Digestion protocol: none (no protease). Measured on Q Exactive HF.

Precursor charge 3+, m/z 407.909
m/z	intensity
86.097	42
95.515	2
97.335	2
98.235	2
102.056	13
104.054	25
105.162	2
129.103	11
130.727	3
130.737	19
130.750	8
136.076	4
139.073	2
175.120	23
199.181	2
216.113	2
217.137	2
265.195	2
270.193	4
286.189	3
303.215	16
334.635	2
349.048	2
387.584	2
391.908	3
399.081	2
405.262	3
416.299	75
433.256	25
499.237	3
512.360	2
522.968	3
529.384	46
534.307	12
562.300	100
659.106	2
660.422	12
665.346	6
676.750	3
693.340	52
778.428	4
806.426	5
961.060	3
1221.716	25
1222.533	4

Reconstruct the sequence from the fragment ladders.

Charge 3+ and m/z 407.909 put the neutral mass of the precursor at 1220.705 Da.

y series, C-terminal residue first, counted from water plus a proton (19.018):
y1 175.120: +156.102 = R
y2 303.215: +128.095 = K
y3 416.299: +113.084 = L/I
y4 529.384: +113.085 = L/I
y5 660.422: +131.038 = M
What remains between the final y ion and the whole peptide (MH+)? 561.29 = an open gap

b ladder (N-terminus first), start = proton (1.007):
b2 270.193: +269.186 = a gap that could be L/I + R
b3 433.256: +163.063 = Y
b4 562.300: +129.044 = E
b5 693.340: +131.040 = M
b6 806.426: +113.086 = L/I
Difference between MH+ less water and the last b ion: 397.28 = an open gap

Result: <269.186>YEMLLKR, incomplete where a mass is shown. Mass does not tell L from I, so L stands for either.

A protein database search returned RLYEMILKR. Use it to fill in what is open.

269.186 = RL (calculated 269.185)
The whole peptide comes to 1220.706 Da, against 1220.705 measured.

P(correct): 99%
Fragment matches: 86.10 -> immonium L/I; 102.06 -> immonium E; 104.05 -> immonium M; 136.08 -> immonium Y; 175.12 -> y(1); 265.20 -> y(4)++; 270.19 -> b(2); 286.19 -> y(2)-NH3; 303.22 -> y(2); 405.26 -> a(3); 416.30 -> y(3); 433.26 -> b(3); 512.36 -> y(4)-NH3; 529.38 -> y(4); 534.31 -> a(4); 562.30 -> b(4); 660.42 -> y(5); 665.35 -> a(5); 693.34 -> b(5); 778.43 -> a(6); 806.43 -> b(6); 1221.72 -> p